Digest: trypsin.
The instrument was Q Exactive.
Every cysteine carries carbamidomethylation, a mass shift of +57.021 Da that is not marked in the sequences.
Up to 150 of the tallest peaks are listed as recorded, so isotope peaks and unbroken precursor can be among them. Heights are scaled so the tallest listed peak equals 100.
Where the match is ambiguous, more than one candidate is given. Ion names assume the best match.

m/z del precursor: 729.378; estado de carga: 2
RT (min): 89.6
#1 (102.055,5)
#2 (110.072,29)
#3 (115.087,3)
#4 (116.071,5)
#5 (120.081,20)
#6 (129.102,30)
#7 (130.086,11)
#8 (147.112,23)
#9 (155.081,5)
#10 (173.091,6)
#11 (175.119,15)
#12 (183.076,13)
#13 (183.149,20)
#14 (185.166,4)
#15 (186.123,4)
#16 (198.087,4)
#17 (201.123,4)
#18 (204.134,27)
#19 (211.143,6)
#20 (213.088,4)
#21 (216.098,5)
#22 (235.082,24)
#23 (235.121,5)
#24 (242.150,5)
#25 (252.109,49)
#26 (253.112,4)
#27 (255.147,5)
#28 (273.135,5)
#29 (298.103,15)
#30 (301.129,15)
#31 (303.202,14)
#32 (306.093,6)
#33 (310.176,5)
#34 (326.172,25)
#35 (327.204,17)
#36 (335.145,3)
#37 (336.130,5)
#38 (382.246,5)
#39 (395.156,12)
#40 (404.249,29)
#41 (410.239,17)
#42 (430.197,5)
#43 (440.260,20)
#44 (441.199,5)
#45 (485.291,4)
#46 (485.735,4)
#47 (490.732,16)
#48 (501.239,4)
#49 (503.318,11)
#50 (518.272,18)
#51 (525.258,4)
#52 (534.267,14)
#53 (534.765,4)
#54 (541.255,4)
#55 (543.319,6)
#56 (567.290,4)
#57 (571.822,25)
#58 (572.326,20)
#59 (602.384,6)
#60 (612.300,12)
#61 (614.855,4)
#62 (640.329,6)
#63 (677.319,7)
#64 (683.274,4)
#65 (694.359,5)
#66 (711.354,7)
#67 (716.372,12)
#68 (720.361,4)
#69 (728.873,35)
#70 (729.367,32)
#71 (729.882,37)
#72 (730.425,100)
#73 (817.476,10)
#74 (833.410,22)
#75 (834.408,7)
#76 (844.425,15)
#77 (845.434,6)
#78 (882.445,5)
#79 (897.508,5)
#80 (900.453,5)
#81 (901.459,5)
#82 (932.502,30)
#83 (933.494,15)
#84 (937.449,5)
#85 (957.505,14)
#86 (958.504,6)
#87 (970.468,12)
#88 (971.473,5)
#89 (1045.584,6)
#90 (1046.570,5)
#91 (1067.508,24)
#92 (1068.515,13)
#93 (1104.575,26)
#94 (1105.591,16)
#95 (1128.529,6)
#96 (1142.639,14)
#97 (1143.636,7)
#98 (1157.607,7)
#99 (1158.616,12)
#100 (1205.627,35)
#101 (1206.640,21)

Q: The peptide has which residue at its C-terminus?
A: K, lysine.

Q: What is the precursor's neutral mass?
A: Computed: 1456.741 Da. Method: (m/z − 1.00728) × 2.

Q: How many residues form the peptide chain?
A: Its length is 14 residues.

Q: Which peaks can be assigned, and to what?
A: 147.112 [y1] | 204.134 [y2] | 303.202 [y3] | 404.249 [y4] | 503.318 [y5] | 602.384 [y6] | 817.476 [y8] | 932.502 [y9] | 1045.584 [y10] | 1142.639 [y11] | 571.822 [y11²⁺] | 129.102 [y1-H2O] | 130.086 [y1-NH3] | 186.123 [y2-H2O] | 183.076 [b2-H2O] | 298.103 [b3-H2O] | 395.156 [b4-H2O] | 102.055 [a1] | 173.091 [a2] | 326.172 [internal-DPL] | 327.204 [internal-QVV] | 441.199 [internal-DPLD] | 640.329 [internal-PLDSQV] | 572.326 [y11²⁺+i] | 1143.636 [y11+i]

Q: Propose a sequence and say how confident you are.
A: EADPLDSQVVTVGK [0.99]